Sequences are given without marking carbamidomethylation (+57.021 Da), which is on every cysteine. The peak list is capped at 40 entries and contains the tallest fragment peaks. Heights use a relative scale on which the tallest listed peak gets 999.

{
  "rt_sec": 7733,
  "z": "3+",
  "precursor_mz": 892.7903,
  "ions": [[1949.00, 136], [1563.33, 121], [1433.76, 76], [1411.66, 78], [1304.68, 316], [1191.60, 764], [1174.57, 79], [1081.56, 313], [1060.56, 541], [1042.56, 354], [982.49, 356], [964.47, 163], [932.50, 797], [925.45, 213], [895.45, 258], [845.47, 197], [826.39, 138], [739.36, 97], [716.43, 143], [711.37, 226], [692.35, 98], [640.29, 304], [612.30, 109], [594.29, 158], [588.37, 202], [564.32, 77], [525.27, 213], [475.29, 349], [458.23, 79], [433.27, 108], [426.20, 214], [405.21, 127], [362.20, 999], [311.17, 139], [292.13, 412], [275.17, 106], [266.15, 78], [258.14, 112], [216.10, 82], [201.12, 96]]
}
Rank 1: VSPVNDVDVGVYQLMQSEQLLSQK
Chance of being right: 99%
Elemental formula: C116H190N30O40S; Error: +0.5 ppm; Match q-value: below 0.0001; Observed mass: 2675.349 Da; Order taken from the database: V1-D6, Y12-Q13, Q23-K24
Marked peaks:
- 201.12: internal LS
- 216.10: internal QS
- 258.14: y2-NH3
- 266.15: b3-H2O
- 275.17: y2
- 292.13: internal YQ
- 311.17: internal PVN
- 362.20: y3
- 405.21: internal YQL
- 426.20: internal PVND
- 458.23: internal SEQL
- 475.29: y4
- 525.27: internal PVNDV
- 588.37: y5
- 594.29: b6-H2O
- 612.30: b6
- 640.29: internal PVNDVD
- 711.37: b7
- 716.43: y6
- 826.39: b8
- 845.47: y7
- 925.45: b9
- 932.50: y8
- 964.47: b10-H2O
- 982.49: b10
- 1042.56: y9-H2O
- 1060.56: y9
- 1081.56: b11
- 1174.57: y10-NH3
- 1191.60: y10
- 1304.68: y11
- 1949.00: y17-NH3

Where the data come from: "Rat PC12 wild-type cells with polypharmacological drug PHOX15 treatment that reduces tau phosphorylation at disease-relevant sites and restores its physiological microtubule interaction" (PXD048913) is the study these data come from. Organism: Rattus norvegicus. The proteins underwent trypsin digestion. Instrument | Q Exactive.